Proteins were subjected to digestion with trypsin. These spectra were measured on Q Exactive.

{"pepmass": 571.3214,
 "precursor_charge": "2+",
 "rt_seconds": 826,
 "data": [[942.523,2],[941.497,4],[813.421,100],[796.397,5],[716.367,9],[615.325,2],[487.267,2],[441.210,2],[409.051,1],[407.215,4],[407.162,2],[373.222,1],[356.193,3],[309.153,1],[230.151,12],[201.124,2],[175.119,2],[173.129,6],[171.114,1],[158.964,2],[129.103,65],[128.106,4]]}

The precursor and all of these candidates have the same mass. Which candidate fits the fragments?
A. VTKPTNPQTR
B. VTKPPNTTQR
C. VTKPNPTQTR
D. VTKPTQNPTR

Choice D (VTKPTQNPTR). b and y ions with a match: 6 for A, 5 for B, 5 for C and 8 for D.

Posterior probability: 0.99
Peaks accounted for: 173.129 -> a2, 175.119 -> y1, 201.124 -> b2, 230.151 -> TK internal, 356.193 -> y3-NH3, 373.222 -> y3, 407.215 -> y7 2+, 441.210 -> PTQN internal, 487.267 -> y4, 615.325 -> y5, 716.367 -> y6, 796.397 -> y7-NH3, 813.421 -> y7